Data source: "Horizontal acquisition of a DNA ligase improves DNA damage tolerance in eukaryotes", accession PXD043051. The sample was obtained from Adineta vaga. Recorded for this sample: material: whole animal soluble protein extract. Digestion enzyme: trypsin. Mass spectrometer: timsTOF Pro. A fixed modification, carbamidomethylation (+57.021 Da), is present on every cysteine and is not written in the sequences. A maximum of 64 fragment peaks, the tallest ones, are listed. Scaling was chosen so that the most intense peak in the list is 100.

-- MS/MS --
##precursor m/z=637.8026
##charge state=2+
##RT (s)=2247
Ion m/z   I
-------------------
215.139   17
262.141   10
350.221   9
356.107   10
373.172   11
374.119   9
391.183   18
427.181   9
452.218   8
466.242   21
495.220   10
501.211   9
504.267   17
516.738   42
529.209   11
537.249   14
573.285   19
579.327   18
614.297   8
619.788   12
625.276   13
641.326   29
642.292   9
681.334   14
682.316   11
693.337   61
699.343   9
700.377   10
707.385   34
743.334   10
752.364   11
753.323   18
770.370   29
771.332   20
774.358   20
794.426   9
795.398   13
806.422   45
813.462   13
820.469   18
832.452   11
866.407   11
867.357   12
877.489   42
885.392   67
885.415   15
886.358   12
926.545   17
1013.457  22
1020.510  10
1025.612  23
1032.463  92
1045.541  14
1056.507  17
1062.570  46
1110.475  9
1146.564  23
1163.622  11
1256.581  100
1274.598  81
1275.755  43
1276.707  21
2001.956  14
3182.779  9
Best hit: ELFDEHIEDK
Conf.: very high
Modified residues: none | Elemental formula: C56H83N13O21 | Precursor mass error: +6.3 ppm | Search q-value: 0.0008 | Order not fixed by the main ion series: D9-K10
Annotation: y2 = 262.141, y3 = 391.183, y4 = 504.267, y5 = 641.326, y6 = 770.370, y7 = 885.392, y8 = 1032.463, y8++ = 516.738, y9++ = 573.285, b6 = 771.332, b8 = 1013.457, y3-H2O = 373.172, y6-H2O = 752.364, b6-H2O = 753.323, b7-H2O = 866.407, b9-H2O = 1110.475, a2 = 215.139, a6 = 743.334, p = 1274.598, internal DEHI = 495.220, internal FDEH = 529.209